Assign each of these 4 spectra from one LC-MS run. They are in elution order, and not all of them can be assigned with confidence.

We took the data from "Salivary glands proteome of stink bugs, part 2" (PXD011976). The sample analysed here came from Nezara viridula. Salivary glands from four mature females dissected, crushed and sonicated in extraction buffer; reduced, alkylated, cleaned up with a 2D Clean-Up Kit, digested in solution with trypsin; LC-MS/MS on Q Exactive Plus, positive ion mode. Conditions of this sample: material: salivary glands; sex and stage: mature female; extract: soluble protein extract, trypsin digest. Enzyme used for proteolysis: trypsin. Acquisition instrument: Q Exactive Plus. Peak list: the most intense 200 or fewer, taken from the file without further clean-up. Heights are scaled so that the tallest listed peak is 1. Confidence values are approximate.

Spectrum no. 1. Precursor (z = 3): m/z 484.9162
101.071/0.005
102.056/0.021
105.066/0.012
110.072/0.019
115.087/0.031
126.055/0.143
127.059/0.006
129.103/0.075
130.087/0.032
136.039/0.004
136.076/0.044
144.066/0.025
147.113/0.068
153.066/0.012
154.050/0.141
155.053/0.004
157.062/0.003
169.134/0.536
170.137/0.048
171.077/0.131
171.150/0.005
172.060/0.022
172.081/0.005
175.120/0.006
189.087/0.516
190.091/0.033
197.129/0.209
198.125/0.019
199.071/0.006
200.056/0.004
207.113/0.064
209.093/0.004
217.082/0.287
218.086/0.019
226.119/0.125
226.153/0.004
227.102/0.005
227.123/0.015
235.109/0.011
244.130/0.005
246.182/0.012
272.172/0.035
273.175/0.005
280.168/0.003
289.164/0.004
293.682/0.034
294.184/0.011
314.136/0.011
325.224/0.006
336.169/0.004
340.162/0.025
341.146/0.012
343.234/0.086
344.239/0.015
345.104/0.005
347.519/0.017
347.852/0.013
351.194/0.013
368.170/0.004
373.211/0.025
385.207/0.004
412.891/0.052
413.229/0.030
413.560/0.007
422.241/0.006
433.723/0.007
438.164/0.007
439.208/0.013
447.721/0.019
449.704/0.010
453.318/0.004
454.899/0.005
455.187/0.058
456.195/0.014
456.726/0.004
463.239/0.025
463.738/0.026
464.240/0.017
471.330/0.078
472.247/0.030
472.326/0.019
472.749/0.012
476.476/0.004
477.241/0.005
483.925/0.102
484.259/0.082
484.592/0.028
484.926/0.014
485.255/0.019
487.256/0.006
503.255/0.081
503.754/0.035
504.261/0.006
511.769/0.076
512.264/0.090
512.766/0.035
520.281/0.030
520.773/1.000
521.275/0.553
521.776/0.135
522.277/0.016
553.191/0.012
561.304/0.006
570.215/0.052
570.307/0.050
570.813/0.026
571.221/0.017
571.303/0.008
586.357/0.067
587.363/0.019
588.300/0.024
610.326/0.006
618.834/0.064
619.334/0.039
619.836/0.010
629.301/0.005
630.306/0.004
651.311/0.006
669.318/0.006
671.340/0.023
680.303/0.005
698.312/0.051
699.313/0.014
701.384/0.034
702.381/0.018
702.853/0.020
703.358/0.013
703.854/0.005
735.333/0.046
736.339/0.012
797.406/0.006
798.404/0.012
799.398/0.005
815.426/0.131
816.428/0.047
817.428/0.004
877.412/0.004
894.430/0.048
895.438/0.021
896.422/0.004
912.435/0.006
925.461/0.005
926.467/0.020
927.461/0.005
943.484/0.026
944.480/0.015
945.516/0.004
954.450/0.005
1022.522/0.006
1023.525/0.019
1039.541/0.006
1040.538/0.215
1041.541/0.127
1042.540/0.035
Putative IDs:
- SEPVPQNN(+0.98)DKPVK [99%]
Theoretical neutral mass: 1451.7256 Da
Neutral mass: 1451.727 Da
Order taken from the database: S1-E2
Fragment annotation: Imm-Q = 101.071 | Imm-E = 102.056 | y1-H2O = 129.103 | y1-NH3 = 130.087 | y1 = 147.113 | PV-CO internal = 169.134 | PV-CO internal isotope = 170.137 | a2 = 189.087 | a2 isotope = 190.091 | PV internal = 197.129 | PQ-CO internal = 198.125 | b2-H2O = 199.071 | EP-H2O internal = 209.093 | b2 = 217.082 | b2 isotope = 218.086 | PQ internal = 226.119 | KP internal = 226.153 | EP internal = 227.102 | PQ internal isotope = 227.123 | DK internal = 244.130 | y2 = 246.182 | y5²⁺ = 293.682 | PVP internal = 294.184 | b3 = 314.136 | y3-H2O = 325.224 | PQN internal = 340.162 | y3 = 343.234 | y3 isotope = 344.239 | NN(+0.98)D internal = 345.104 | y6²⁺ = 351.194 | y11³⁺ = 412.891 | y11³⁺ isotope = 413.229 | y11³⁺ 2nd isotope = 413.560 | PVPQ internal = 422.241 | y4-H2O = 453.318 | PQNN(+0.98) internal = 455.187 | PQNN(+0.98) internal isotope = 456.195 | y8-H2O²⁺ = 463.239 | y8-NH3²⁺ = 463.738 | y8-NH3²⁺ isotope = 464.240 | y4 = 471.330 | y8²⁺ = 472.247 | y8²⁺ isotope = 472.749 | y9-H2O²⁺ = 511.769 | y9-NH3²⁺ = 512.264 | y9-NH3²⁺ isotope = 512.766 | y9²⁺ = 520.773 | y9²⁺ isotope = 521.275 | y9²⁺ 2nd isotope = 521.776 | y9²⁺ 3rd isotope = 522.277 | y10-H2O²⁺ = 561.304 | PQNN(+0.98)D internal = 570.215 | y10²⁺ = 570.307 | y10²⁺ isotope = 570.813 | PQNN(+0.98)D internal isotope = 571.221 | y5 = 586.357 | y5 isotope = 587.363 | y11-NH3²⁺ = 610.326 | y11²⁺ = 618.834 | y11²⁺ isotope = 619.334 | y11²⁺ 2nd isotope = 619.836 | PVPQNN(+0.98) internal = 651.311 | PQNN(+0.98)DK internal = 698.312 | PQNN(+0.98)DK internal isotope = 699.313 | y6 = 701.384 | b7-NH3 = 735.333 | b7-NH3 isotope = 736.339 | y7-NH3 = 798.404 | y7 = 815.426 | y7 isotope = 816.428 | y7 2nd isotope = 817.428 | y8-NH3 = 926.467 | y8 = 943.484 | y8 isotope = 944.480 | y9-H2O = 1022.522 | y9 = 1040.538 | y9 isotope = 1041.541 | y9 2nd isotope = 1042.540

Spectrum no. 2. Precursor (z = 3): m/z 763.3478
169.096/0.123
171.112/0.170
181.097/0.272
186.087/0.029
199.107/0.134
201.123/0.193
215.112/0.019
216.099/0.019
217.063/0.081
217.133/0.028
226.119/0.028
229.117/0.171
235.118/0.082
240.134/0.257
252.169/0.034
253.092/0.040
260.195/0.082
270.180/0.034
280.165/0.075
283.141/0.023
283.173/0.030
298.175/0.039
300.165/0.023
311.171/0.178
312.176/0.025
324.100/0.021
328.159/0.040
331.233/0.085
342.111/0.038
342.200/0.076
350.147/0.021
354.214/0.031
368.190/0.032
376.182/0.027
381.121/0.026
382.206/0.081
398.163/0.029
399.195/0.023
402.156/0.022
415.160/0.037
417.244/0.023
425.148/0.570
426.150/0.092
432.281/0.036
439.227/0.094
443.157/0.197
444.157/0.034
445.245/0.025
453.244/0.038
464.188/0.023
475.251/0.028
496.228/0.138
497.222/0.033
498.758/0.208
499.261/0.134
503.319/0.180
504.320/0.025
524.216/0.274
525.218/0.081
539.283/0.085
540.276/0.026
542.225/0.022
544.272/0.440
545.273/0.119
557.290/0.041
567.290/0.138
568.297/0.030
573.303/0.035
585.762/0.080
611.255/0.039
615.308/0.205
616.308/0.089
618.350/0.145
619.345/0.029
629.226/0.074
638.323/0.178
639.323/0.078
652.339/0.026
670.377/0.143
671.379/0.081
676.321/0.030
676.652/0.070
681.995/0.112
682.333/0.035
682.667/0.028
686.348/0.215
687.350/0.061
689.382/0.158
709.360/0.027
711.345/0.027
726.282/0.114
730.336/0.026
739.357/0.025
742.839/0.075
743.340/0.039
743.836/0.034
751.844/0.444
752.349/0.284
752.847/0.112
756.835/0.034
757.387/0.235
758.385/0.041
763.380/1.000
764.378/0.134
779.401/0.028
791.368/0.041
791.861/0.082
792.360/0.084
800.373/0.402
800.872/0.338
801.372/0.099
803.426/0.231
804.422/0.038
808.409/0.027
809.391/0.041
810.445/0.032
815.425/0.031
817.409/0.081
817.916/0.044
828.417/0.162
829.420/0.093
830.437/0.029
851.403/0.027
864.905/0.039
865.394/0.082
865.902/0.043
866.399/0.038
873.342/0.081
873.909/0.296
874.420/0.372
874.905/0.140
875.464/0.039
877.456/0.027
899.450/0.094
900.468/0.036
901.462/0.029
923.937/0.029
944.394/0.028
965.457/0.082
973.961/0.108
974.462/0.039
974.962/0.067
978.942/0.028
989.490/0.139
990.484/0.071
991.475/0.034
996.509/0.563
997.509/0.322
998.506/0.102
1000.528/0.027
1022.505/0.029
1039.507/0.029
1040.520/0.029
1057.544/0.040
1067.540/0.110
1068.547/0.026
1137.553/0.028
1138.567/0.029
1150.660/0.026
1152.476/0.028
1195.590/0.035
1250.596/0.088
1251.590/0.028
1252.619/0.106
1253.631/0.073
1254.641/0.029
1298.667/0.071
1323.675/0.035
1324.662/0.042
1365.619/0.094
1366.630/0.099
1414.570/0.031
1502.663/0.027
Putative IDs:
- C(+39.99)TPTVFPHDNFDANADATALK [70%]
Neutral mass: 2287.022 Da
Fragment annotation: a2 = 217.063 | y2 = 260.195 | PTV-H2O internal = 280.165 | PTV internal = 298.175 | b3-H2O = 324.100 | y3 = 331.233 | b3 = 342.111 | PHD internal = 350.147 | a4 = 415.160 | b4-H2O = 425.148 | b4-H2O isotope = 426.150 | y4 = 432.281 | b4 = 443.157 | b4 isotope = 444.157 | PTVF internal = 445.245 | PHDN internal = 464.188 | y5 = 503.319 | y5 isotope = 504.320 | b5-H2O = 524.216 | b5-H2O isotope = 525.218 | b5 = 542.225 | PHDNF internal = 611.255 | y6 = 618.350 | y19³⁺ = 681.995 | y19³⁺ isotope = 682.333 | y19³⁺ 2nd isotope = 682.667 | y7 = 689.382 | PHDNFD internal = 726.282 | y14-H2O²⁺ = 742.839 | y14-H2O²⁺ isotope = 743.340 | y14-H2O²⁺ 2nd isotope = 743.836 | y14²⁺ = 751.844 | y14²⁺ isotope = 752.349 | y14²⁺ 2nd isotope = 752.847 | y15-H2O²⁺ = 791.368 | y15-NH3²⁺ = 791.861 | y15-NH3²⁺ isotope = 792.360 | y15²⁺ = 800.373 | y15²⁺ isotope = 800.872 | y15²⁺ 2nd isotope = 801.372 | y8 = 803.426 | y8 isotope = 804.422 | y16-H2O²⁺ = 864.905 | y16-NH3²⁺ = 865.394 | y16-NH3²⁺ isotope = 865.902 | y16-NH3²⁺ 2nd isotope = 866.399 | y16²⁺ = 873.909 | y18-NH3²⁺ = 965.457 | y18²⁺ = 973.961 | y18²⁺ isotope = 974.462 | y18²⁺ 2nd isotope = 974.962 | y10 = 989.490 | y10 isotope = 990.484 | b10 = 1152.476 | y12 = 1250.596 | y12 isotope = 1251.590 | y13 = 1365.619 | y13 isotope = 1366.630 | b12 = 1414.570 | y14 = 1502.663

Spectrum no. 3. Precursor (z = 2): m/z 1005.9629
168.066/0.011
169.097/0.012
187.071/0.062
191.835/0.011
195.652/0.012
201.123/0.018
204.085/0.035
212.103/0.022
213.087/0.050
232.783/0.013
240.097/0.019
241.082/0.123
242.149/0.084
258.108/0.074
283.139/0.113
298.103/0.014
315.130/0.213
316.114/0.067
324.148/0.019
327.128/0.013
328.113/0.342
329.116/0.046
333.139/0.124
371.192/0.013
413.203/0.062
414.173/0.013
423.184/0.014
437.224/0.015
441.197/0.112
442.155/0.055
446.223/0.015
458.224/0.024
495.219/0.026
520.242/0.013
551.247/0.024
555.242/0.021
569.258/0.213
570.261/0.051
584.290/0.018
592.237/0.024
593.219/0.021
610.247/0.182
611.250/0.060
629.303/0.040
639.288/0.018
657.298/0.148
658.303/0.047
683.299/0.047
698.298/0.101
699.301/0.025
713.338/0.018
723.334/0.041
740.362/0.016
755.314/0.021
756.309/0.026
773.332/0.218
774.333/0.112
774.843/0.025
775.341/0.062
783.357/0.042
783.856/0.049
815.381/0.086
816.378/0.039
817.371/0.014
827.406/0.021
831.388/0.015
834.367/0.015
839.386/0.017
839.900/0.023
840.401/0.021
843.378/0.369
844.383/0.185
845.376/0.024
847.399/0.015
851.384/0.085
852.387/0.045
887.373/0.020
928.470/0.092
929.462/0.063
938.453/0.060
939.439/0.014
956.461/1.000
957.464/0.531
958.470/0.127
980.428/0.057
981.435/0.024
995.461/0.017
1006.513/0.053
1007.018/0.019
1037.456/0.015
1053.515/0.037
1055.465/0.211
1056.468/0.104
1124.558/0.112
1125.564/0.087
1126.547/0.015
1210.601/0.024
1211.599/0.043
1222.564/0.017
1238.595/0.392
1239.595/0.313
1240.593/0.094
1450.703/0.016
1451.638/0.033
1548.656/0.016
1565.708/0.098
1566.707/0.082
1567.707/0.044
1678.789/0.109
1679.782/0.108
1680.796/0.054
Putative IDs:
- SGVEFHWLPANPDDLQEG [99%]
Theoretical neutral mass: 2009.9119 Da
Neutral mass: 2009.911 Da
Order taken from the database: S1-F5, P12-D14, Q16-G18
Fragment annotation: PA internal = 169.097 | y2-H2O = 187.071 | NP internal = 212.103 | PD internal = 213.087 | QE-H2O internal = 240.097 | LQ internal = 242.149 | QE internal = 258.108 | PAN internal = 283.139 | y3-H2O = 315.130 | y3-NH3 = 316.114 | HW internal = 324.148 | NPD internal = 327.128 | PDD internal = 328.113 | PDD internal isotope = 329.116 | y3 = 333.139 | LQE internal = 371.192 | PDDL internal = 441.197 | NPDD internal = 442.155 | y4 = 446.223 | PANPD internal = 495.219 | b5 = 520.242 | PDDLQ internal = 569.258 | PDDLQ internal isotope = 570.261 | PANPDD internal = 610.247 | PANPDD internal isotope = 611.250 | a6 = 629.303 | b6-H2O = 639.288 | b6 = 657.298 | b6 isotope = 658.303 | PDDLQE internal = 698.298 | PDDLQE internal isotope = 699.301 | y7-H2O = 755.314 | y7-NH3 = 756.309 | y7 = 773.332 | y7 isotope = 774.333 | y7 2nd isotope = 775.341 | b14²⁺ = 783.357 | b14²⁺ isotope = 783.856 | a7 = 815.381 | a7 isotope = 816.378 | b15-NH3²⁺ = 831.388 | b15²⁺ = 839.900 | b15²⁺ isotope = 840.401 | b7 = 843.378 | b7 isotope = 844.383 | y8 = 887.373 | a8 = 928.470 | b8-H2O = 938.453 | b8 = 956.461 | b8 isotope = 957.464 | b8 2nd isotope = 958.470 | y10-H2O = 1037.456 | b9 = 1053.515 | y10 = 1055.465 | y10 isotope = 1056.468 | b10 = 1124.558 | b10 isotope = 1125.564 | a11 = 1210.601 | b11 = 1238.595 | b11 isotope = 1239.595 | b11 2nd isotope = 1240.593 | b14 = 1565.708 | b14 isotope = 1566.707 | b14 2nd isotope = 1567.707 | b15 = 1678.789 | b15 isotope = 1679.782 | b15 2nd isotope = 1680.796

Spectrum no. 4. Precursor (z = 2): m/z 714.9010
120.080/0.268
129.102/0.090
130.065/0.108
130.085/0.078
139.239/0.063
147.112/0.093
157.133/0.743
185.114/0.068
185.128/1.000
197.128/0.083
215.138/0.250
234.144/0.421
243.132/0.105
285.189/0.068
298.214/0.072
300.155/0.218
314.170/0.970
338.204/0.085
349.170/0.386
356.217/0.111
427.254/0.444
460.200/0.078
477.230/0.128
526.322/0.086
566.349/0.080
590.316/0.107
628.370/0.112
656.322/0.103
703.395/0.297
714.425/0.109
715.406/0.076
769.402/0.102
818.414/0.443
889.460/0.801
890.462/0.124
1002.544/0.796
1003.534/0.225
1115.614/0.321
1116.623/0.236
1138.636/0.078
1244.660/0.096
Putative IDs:
- ALEILADILQN(+0.98)SK [99%]
Theoretical neutral mass: 1427.7872 Da
Neutral mass: 1427.787 Da
Order taken from the database: A1-L2
Fragment annotation: y1-H2O = 129.102 | y1-NH3 = 130.085 | y1 = 147.112 | a2 = 157.133 | b2 = 185.128 | LE-CO internal = 215.138 | y2 = 234.144 | LE internal = 243.132 | ILA internal = 298.214 | LAD internal = 300.155 | b3 = 314.170 | LEI-H2O internal = 338.204 | y3 = 349.170 | LEI internal = 356.217 | b4 = 427.254 | y4-NH3 = 460.200 | y4 = 477.230 | y5 = 590.316 | y6 = 703.395 | y7 = 818.414 | y8 = 889.460 | y8 isotope = 890.462 | y9 = 1002.544 | y10 = 1115.614 | y10 isotope = 1116.623 | y11 = 1244.660